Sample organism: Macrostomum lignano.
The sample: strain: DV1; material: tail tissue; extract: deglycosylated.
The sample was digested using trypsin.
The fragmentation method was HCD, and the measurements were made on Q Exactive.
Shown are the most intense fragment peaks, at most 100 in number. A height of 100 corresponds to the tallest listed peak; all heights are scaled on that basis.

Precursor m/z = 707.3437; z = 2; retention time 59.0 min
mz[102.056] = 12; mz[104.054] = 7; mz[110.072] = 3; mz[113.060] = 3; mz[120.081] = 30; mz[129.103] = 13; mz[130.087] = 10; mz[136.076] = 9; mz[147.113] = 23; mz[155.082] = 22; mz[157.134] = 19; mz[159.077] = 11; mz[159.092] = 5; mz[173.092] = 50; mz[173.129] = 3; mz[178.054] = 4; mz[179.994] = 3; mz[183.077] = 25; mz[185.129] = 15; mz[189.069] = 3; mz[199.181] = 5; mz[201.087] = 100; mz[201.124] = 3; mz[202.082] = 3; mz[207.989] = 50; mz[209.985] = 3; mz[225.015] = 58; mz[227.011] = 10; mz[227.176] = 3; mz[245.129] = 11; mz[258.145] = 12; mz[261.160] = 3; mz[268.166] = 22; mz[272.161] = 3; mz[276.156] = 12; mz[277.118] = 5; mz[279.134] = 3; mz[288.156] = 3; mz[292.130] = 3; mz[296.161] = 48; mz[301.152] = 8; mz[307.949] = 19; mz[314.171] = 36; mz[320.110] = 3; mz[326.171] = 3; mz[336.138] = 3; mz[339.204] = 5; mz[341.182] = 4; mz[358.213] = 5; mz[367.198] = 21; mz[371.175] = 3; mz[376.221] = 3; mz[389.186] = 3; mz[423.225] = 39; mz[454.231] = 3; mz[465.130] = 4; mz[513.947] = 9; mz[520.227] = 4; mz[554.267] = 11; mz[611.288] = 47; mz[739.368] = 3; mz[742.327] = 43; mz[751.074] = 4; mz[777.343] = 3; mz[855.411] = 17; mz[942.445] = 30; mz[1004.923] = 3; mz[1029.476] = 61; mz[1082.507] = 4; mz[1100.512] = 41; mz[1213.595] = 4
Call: EALASSLMGMFEK, probability 0.99
PTMs: none | Error: +3.4 ppm | Explained intensity: 72% | Cleavages seen: 11 of 12 | Measured neutral mass: 1412.673 Da | Order not fixed by the main ion series: E1-A2
Labelled peaks:
102.056 → a1
104.054 → M immonium
120.081 → F immonium
129.103 → y1-H2O
130.087 → y1-NH3
147.113 → y1
157.134 → int(AL-CO)
159.077 → int(AS)
173.092 → a2
173.129 → int(SL-CO)
183.077 → b2-H2O
185.129 → int(AL)
189.069 → int(MG)
201.087 → b2
201.124 → int(SL)
258.145 → y2-H2O
272.161 → int(LAS)
276.156 → y2
277.118 → int(FE)
288.156 → int(SSL)
296.161 → b3-H2O
314.171 → b3
320.110 → int(MGM)
336.138 → int(GMF)
367.198 → b4-H2O
389.186 → int(SLMG)
423.225 → y3
454.231 → b5-H2O
554.267 → y4
611.288 → y5
742.327 → y6
855.411 → y7
942.445 → y8
1029.476 → y9
1082.507 → y10-H2O
1100.512 → y10
1213.595 → y11